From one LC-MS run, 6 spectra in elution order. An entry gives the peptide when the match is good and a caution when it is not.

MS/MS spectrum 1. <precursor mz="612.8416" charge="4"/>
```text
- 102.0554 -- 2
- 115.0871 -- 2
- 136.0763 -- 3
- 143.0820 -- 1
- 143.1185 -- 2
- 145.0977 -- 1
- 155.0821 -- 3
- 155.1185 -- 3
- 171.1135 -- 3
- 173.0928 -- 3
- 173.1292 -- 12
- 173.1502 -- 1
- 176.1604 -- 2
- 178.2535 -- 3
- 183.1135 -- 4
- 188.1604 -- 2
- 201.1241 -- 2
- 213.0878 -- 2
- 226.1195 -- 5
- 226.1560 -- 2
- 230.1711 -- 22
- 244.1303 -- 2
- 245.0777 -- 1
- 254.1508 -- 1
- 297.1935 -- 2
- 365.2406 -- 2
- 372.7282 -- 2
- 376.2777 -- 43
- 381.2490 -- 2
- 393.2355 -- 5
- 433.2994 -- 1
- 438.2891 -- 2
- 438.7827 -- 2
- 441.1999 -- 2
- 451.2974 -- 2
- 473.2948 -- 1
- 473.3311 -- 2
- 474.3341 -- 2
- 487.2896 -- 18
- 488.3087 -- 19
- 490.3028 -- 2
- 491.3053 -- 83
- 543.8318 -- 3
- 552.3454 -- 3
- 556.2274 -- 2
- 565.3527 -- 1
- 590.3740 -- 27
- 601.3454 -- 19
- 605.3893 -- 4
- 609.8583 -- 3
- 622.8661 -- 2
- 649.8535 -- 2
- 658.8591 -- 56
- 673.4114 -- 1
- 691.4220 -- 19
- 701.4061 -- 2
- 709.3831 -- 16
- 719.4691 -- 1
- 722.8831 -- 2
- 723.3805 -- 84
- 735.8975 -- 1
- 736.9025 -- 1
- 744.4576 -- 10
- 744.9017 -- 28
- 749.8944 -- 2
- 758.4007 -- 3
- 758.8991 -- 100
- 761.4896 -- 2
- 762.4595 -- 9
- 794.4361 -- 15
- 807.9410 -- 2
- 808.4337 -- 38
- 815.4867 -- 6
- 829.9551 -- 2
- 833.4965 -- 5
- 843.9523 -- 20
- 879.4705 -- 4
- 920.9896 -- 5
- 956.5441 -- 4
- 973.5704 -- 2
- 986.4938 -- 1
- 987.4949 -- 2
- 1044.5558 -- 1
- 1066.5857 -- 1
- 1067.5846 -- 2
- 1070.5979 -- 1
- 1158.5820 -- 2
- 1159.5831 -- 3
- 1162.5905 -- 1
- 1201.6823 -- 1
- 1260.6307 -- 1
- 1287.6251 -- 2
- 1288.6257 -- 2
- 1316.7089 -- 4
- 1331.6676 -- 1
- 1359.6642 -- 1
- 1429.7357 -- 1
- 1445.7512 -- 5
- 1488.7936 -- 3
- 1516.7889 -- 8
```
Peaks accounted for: 376.2777 [y1]; 491.3053 [y2]; 590.3740 [y3]; 691.4220 [y4]; 762.4595 [y5]; 833.4965 [y6]; 393.2355 [b1]; 605.3893 [b3]; 761.4896 [b4]; 381.2490 [b4^2+]; 973.5704 [b6]; 487.2896 [b6^2+]; 543.8318 [b7^2+]; 1201.6823 [b8]; 601.3454 [b8^2+]; 1316.7089 [b9]; 658.8591 [b9^2+]; 1445.7512 [b10]; 723.3805 [b10^2+]; 1516.7889 [b11]; 758.8991 [b11^2+]; 808.4337 [b12^2+]; 843.9523 [b13^2+]; 879.4705 [b14^2+]; 473.2948 [y2-H2O]; 673.4114 [y4-H2O]; 815.4867 [y6-H2O]; 744.4576 [b4-NH3]; 956.5441 [b6-NH3]; 649.8535 [b9-H2O^2+]; 749.8944 [b11-H2O^2+]; 920.9896 [b15-H2O^2+]; 365.2406 [a1]; 1488.7936 [a11]; 115.0871 [internal AA-CO]; 143.0820 [internal AA]; 143.1185 [internal AV-CO]; 145.0977 [internal AT-CO]; 155.0821 [internal AT-H2O]; 171.1135 [internal AV]; 173.0928 [internal AT]; 173.1292 [internal TV-CO]; 183.1135 [internal TV-H2O]; 201.1241 [internal TV]; 213.0878 [internal PD]; 226.1195 [internal AAT-H2O]; 244.1303 [internal AAT]; 245.0777 [internal DE]; 441.1999 [internal PDLD]; 556.2274 [internal PDLDD]; 102.0554 [imm(E)]; 136.0763 [imm(Y)]; 230.1711 [tag ion]
Matches:
#1 (+229.16)-YVIRPDLDDEAVAATVDK(+229.16), 0.99
Modifications: a TMT 6/10/11-plex tag on the N-terminus and a TMT 6/10/11-plex tag on K18; Calculated mass: 2447.3313 Da; Matched intensity: 81%; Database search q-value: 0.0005; From protein: Small ribosomal subunit protein bS6 (rpsF, B8G0J4)

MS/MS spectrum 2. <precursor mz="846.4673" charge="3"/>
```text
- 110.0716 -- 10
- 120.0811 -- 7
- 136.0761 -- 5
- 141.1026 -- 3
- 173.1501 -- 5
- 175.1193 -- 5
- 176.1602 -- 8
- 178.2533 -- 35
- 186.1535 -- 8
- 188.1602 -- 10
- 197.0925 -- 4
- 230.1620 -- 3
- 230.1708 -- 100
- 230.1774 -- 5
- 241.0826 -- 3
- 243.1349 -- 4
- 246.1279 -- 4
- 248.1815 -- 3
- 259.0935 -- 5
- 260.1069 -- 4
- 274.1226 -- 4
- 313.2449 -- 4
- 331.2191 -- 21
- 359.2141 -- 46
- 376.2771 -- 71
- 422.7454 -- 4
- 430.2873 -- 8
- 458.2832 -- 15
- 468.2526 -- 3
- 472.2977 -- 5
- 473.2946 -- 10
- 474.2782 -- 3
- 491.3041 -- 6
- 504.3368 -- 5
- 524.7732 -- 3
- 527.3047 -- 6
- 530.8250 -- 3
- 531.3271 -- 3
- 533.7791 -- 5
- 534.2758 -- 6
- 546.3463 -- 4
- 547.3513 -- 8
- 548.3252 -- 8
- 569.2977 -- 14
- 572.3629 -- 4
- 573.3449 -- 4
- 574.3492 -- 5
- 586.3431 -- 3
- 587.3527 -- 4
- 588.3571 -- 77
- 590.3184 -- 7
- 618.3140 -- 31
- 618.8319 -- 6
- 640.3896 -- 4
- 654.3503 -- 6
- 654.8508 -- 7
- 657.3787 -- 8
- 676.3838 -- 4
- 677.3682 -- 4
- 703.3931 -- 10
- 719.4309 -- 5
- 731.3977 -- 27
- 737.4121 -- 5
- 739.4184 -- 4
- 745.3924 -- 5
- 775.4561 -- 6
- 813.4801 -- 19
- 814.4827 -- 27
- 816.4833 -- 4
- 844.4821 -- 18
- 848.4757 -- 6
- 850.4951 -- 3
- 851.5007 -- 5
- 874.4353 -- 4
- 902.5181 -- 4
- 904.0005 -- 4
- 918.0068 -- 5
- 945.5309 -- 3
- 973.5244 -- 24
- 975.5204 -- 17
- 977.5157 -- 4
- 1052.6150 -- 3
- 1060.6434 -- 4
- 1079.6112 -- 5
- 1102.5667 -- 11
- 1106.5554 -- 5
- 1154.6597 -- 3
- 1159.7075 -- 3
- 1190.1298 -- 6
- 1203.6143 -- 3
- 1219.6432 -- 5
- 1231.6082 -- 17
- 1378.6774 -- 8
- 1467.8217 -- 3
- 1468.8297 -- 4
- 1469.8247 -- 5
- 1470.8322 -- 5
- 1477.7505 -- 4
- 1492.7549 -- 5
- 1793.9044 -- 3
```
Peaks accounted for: 376.2771 [y1]; 491.3041 [y2]; 588.3571 [y3]; 1060.6434 [y5]; 530.8250 [y5^2+]; 1159.7075 [y6]; 904.0005 [y11^2+]; 359.2141 [b1]; 458.2832 [b2]; 618.3140 [b3]; 731.3977 [b4]; 844.4821 [b5]; 973.5244 [b6]; 1102.5667 [b7]; 1231.6082 [b8]; 1378.6774 [b9]; 1477.7505 [b10]; 918.0068 [b11^2+]; 975.5204 [b12^2+]; 473.2946 [y2-H2O]; 474.2782 [y2-NH3]; 331.2191 [a1]; 430.2873 [a2]; 590.3184 [a3]; 816.4833 [a5]; 945.5309 [a6]; 1203.6143 [a8]; 241.0826 [internal EQ(+0.98)-H2O]; 243.1349 [internal LE]; 246.1279 [internal C(+57.02)L-CO]; 259.0935 [internal EQ(+0.98)]; 260.1069 [internal VC(+57.02)]; 274.1226 [internal C(+57.02)L]; 572.3629 [internal VK(+229.16)D]; 719.4309 [internal FVK(+229.16)D]; 120.0811 [imm(F)]; 230.1708 [tag ion]; 531.3271 [y5^2+ iso1]
Matches:
#1 (+229.16)-EVC(+57.02)LLEQ(+0.98)EFVK(+229.16)DPDK(+229.16), 0.99
Modifications: a TMT 6/10/11-plex tag on the N-terminus, carbamidomethylation on C3, deamidation on Q7, a TMT 6/10/11-plex tag on K11 and a TMT 6/10/11-plex tag on K15; Calculated mass: 2536.3703 Da; Matched intensity: 61%; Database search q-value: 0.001; From protein: Elongation factor Ts (tsf, B8FRG4)

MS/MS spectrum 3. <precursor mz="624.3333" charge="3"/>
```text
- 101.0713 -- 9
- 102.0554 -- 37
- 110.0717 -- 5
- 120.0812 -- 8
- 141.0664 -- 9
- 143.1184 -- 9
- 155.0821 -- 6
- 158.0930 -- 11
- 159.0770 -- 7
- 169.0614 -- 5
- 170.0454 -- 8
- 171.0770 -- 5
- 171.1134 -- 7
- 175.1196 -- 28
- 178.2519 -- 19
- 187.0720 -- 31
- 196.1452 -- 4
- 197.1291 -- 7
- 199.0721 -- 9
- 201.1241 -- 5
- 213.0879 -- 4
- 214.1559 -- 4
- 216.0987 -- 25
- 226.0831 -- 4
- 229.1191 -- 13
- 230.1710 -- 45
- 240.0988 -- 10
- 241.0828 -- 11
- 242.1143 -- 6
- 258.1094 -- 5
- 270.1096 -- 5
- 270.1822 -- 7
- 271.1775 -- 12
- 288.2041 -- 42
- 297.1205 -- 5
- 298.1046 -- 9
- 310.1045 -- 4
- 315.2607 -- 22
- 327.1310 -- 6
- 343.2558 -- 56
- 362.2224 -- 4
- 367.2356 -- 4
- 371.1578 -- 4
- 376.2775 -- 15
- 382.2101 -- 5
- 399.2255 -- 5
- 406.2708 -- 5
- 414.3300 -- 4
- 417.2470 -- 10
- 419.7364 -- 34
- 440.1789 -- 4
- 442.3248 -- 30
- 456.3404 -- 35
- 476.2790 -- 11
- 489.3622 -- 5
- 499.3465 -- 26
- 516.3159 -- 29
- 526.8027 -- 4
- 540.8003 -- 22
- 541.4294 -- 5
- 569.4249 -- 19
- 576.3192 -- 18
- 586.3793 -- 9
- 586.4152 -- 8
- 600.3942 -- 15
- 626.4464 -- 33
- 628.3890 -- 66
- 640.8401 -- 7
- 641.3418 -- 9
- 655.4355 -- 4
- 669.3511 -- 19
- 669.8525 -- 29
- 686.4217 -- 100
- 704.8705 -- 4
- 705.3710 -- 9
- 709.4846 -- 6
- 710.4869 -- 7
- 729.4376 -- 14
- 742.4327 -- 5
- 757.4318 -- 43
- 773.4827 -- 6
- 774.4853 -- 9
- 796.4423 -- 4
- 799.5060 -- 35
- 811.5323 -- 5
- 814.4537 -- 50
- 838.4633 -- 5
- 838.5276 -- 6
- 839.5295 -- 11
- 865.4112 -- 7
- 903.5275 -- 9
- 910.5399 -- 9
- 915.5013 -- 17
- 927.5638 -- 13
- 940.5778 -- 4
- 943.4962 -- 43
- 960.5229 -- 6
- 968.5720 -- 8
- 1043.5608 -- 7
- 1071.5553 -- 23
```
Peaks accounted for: 586.3793 [b4]; 362.2224 [b5^2+]; 838.4633 [b6]; 419.7364 [b6^2+]; 476.2790 [b7^2+]; 540.8003 [b8^2+]; 576.3192 [b9^2+]; 640.8401 [b10^2+]; 669.3511 [b11^2+]; 704.8705 [b12^2+]; 102.0554 [imm(E)]; 110.0717 [imm(H)]; 230.1710 [tag ion]; 641.3418 [b10^2+ iso1]; 669.8525 [b11^2+ iso1]
Matches:
#1 (+229.16)-AITAHDLEAEGAM(+15.99)ALL, 0.50

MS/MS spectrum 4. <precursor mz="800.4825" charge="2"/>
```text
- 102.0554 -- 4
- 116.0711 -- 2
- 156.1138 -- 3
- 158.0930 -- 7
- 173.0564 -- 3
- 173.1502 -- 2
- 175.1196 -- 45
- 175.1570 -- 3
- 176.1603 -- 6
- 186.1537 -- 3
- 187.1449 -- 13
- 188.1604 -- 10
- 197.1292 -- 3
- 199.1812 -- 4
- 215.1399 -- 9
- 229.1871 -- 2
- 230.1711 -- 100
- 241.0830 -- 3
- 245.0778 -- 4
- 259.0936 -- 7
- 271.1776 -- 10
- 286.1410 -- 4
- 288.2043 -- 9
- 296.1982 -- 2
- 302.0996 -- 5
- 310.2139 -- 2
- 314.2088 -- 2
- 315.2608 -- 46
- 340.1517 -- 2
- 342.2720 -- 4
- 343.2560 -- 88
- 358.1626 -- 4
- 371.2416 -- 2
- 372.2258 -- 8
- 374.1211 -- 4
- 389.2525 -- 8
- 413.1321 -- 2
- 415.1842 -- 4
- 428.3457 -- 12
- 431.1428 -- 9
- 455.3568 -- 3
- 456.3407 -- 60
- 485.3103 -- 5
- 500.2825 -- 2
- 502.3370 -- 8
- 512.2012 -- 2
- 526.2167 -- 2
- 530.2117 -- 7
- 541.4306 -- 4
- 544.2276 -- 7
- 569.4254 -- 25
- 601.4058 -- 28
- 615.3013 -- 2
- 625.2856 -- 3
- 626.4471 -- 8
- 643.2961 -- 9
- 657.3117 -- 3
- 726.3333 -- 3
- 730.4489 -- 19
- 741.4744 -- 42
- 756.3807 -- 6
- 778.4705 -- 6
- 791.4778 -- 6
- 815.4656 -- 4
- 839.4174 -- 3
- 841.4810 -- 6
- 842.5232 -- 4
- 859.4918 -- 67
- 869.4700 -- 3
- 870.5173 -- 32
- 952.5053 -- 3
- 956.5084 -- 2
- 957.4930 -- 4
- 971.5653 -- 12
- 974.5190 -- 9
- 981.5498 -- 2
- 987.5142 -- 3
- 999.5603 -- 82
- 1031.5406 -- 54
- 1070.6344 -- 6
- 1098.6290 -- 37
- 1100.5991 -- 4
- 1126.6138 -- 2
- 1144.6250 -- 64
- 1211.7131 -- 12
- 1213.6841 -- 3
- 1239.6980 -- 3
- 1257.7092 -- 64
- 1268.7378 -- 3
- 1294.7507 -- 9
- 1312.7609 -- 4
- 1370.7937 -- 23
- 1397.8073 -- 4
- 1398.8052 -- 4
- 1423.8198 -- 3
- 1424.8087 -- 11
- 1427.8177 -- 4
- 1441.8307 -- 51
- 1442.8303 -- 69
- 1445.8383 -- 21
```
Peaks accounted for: 175.1196 [y1]; 288.2043 [y2]; 389.2525 [y3]; 502.3370 [y4]; 601.4058 [y5]; 730.4489 [y6]; 859.4918 [y7]; 974.5190 [y8]; 1031.5406 [y9]; 1144.6250 [y10]; 1257.7092 [y11]; 343.2560 [b1]; 456.3407 [b2]; 569.4254 [b3]; 626.4471 [b4]; 741.4744 [b5]; 870.5173 [b6]; 999.5603 [b7]; 1098.6290 [b8]; 1211.7131 [b9]; 1312.7609 [b10]; 158.0930 [y1-NH3]; 271.1776 [y2-NH3]; 371.2416 [y3-H2O]; 372.2258 [y3-NH3]; 485.3103 [y4-NH3]; 841.4810 [y7-H2O]; 956.5084 [y8-H2O]; 957.4930 [y8-NH3]; 1126.6138 [y10-H2O]; 1239.6980 [y11-H2O]; 981.5498 [b7-H2O]; 1294.7507 [b10-H2O]; 315.2608 [a1]; 428.3457 [a2]; 541.4306 [a3]; 842.5232 [a6]; 971.5653 [a7]; 1070.6344 [a8]; 791.4778 [parent-H2O^2+]; 173.0564 [internal GD]; 187.1449 [internal LT-CO]; 197.1292 [internal LT-H2O]; 215.1399 [internal LT]; 241.0830 [internal EE-H2O]; 245.0778 [internal DE]; 259.0936 [internal EE]; 286.1410 [internal IGD]; 296.1982 [internal VLT-H2O]; 302.0996 [internal GDE]; 314.2088 [internal VLT]; 340.1517 [internal EEV-H2O]; 358.1626 [internal EEV]; 374.1211 [internal DEE]; 415.1842 [internal IGDE]; 431.1428 [internal GDEE]; 102.0554 [imm(E)]; 230.1711 [tag ion]
Matches:
#1 (+229.16)-LIIGDEEVLTIR, 0.99
Modifications: a TMT 6/10/11-plex tag on the N-terminus; Calculated mass: 1598.9446 Da; Matched intensity: 78%; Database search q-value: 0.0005; From protein: Acetyl-CoA carboxylase, biotin carboxyl carrier protein (Dhaf_3508, B8FQ65)

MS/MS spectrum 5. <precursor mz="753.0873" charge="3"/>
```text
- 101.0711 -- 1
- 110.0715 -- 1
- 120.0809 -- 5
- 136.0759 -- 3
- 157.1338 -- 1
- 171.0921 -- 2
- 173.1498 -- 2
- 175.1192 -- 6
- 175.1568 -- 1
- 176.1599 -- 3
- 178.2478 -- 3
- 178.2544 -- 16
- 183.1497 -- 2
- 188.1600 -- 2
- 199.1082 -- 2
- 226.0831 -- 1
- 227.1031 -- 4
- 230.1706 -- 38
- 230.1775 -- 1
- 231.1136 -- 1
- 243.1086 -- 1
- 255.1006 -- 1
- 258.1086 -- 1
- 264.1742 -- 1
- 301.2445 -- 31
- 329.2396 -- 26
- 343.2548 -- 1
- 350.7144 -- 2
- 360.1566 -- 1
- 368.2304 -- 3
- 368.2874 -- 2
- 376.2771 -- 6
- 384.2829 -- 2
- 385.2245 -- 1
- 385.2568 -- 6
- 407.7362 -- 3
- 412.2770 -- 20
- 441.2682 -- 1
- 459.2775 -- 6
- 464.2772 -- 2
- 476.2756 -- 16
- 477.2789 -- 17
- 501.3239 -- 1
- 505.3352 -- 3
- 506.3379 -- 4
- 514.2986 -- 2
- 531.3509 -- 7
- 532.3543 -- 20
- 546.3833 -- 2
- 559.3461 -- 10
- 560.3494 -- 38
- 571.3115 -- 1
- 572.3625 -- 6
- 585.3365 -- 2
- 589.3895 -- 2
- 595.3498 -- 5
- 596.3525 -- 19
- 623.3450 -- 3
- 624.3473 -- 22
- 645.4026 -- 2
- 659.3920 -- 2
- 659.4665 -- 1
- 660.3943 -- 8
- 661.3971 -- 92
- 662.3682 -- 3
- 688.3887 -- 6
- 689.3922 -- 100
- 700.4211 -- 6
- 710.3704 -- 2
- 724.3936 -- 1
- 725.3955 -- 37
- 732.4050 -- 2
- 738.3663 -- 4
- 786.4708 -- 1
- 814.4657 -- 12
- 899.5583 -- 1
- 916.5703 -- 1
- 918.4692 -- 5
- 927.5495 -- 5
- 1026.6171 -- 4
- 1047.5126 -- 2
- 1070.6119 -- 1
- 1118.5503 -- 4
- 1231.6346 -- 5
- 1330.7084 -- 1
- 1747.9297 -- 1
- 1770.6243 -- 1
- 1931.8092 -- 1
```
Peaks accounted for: 175.1192 [y1]; 385.2568 [y3]; 514.2986 [y4]; 585.3365 [y5]; 732.4050 [y6]; 918.4692 [y8]; 1047.5126 [y9]; 1118.5503 [y10]; 1231.6346 [y11]; 1330.7084 [y12]; 459.2775 [b2]; 572.3625 [b3]; 700.4211 [b4]; 814.4657 [b5]; 927.5495 [b6]; 1026.6171 [b7]; 368.2304 [y3-NH3]; 441.2682 [b2-H2O]; 786.4708 [a5]; 899.5583 [a6]; 101.0711 [imm(Q)]; 120.0809 [imm(F)]; 230.1706 [tag ion]
Matches:
#1 (+229.16)-TQLQNIVIAEGEFAEPIR, 0.90
Modifications: a TMT 6/10/11-plex tag on the N-terminus; Calculated mass: 2256.2317 Da; Matched intensity: 18%; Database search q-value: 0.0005; From protein: Phosphoribosylformylglycinamidine synthase (Dhaf_1471, B8FNZ8)

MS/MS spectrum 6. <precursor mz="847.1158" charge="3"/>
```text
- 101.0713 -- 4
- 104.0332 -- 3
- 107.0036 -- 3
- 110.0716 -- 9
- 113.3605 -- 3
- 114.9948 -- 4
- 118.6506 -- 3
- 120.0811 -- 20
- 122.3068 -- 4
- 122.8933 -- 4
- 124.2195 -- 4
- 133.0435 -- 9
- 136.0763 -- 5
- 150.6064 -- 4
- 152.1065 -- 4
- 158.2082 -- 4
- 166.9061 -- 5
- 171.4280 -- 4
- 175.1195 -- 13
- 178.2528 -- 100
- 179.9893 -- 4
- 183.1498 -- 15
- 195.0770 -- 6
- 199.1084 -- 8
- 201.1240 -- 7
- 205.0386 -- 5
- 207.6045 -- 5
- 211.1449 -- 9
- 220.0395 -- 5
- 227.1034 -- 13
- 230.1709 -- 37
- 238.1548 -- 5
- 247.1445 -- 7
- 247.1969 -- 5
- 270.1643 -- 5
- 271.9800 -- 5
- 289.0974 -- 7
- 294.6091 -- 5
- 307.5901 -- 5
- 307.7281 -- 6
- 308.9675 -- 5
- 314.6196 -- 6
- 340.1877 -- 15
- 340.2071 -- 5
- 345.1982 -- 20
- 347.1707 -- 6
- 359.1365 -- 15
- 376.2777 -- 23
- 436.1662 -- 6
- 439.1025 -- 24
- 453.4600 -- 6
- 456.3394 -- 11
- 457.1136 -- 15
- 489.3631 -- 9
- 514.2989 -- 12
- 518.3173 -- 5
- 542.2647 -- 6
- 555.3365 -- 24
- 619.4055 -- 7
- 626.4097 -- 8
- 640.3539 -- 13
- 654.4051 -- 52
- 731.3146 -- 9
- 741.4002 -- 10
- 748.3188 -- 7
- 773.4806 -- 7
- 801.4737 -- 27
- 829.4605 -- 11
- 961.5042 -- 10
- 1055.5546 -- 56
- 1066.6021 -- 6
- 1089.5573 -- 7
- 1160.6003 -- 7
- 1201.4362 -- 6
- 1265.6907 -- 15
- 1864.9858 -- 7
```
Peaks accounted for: 175.1195 [y1]; 514.2989 [y4]; 829.4605 [y6]; 1055.5546 [y8]; 1265.6907 [y10]; 345.1982 [b1]; 555.3365 [b3]; 654.4051 [b4]; 801.4737 [b5]; 961.5042 [b6]; 1089.5573 [b7]; 1160.6003 [b8]; 626.4097 [a4]; 773.4806 [a5]; 340.1877 [internal IPE]; 436.1662 [internal FC(+57.02)Q]; 542.2647 [internal PEIW(+15.99)]; 101.0713 [imm(Q)]; 120.0811 [imm(F)]; 133.0435 [imm(C(cam))]; 230.1709 [tag ion]
Matches:
#1 (+229.16)-DPIVFC(+57.02)QANPIPEIW(+15.99)PIER, 0.70

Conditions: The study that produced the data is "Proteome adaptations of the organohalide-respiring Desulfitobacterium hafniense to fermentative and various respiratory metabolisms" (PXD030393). Sampled organism(s): Desulfitobacterium hafniense DCB-2. Proteins were cut into peptides with trypsin. Which instrument and fragmentation? Orbitrap Fusion Lumos and HCD.